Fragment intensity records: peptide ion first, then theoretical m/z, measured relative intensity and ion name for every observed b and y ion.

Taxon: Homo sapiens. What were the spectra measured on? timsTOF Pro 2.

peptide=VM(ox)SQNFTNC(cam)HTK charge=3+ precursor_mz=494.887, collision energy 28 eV
247.111   100 <b2>
659.293   64 <y5>
692.293   39 <y11 2+>
938.404   39 <b8>
1021.452   39 <y8>
760.341   38 <y6>
576.245   38 <b5>
545.250   32 <y4>
907.409   31 <y7>

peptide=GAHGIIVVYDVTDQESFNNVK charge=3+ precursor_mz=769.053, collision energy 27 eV
799.396   100 <b15 2+>
708.367   71 <y6>
734.875   49 <b14 2+>
640.810   43 <y11 2+>
1181.543   43 <y10>
747.451   42 <b8>
613.332   41 <b12 2+>
837.410   38 <y7>
1025.542   37 <b10>
483.238   35 <y8 2+>
474.267   34 <y4>
540.751   34 <y9 2+>
965.469   34 <y8>
670.846   33 <b13 2+>
360.224   31 <y3>
779.855   29 <y13 2+>
698.323   29 <y12 2+>
549.314   29 <b6>
513.274   28 <b10 2+>
842.912   26 <b16 2+>
562.809   25 <b11 2+>
916.447   24 <b17 2+>
1080.024   24 <b20 2+>
973.468   23 <b18 2+>
621.336   23 <y5>
1080.496   23 <y9>
1030.490   21 <b19 2+>
648.383   19 <b7>
246.181   19 <y2>
374.229   19 <b8 2+>
1124.610   18 <b11>
829.389   17 <y14 2+>
591.275   16 <y10 2+>
455.761   15 <b9 2+>
436.230   13 <b5>
878.923   11 <y15 2+>
1020.518   11 <y18 2+>
1340.684   10 <b13>
1395.639   10 <y12>
910.515   9 <b9>
1225.658   8 <b12>
1280.612   1 <y11>

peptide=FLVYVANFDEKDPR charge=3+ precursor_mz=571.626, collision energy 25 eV
726.859   100 <y12 2+>
677.325   74 <y11 2+>
360.228   54 <b3>
261.160   50 <b2>
272.172   44 <y2>
546.259   31 <y9 2+>
783.402   31 <y13 2+>
759.363   25 <y6>
721.354   19 <b12 2+>
595.794   19 <y10 2+>
622.360   18 <b5>
644.336   18 <y5>
906.432   16 <y7>
523.292   16 <b4>
1091.512   10 <y9>
1020.474   2 <y8>

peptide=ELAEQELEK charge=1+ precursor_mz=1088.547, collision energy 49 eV
518.282   100 <y4>
700.315   88 <b6>
813.399   88 <b7>
846.420   86 <y7>
646.341   66 <y5>
942.441   62 <b8>

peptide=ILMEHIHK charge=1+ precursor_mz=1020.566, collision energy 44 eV
794.398   100 <y6>
624.317   96 <b5>
874.460   88 <b7>
737.401   78 <b6>
487.258   70 <b4>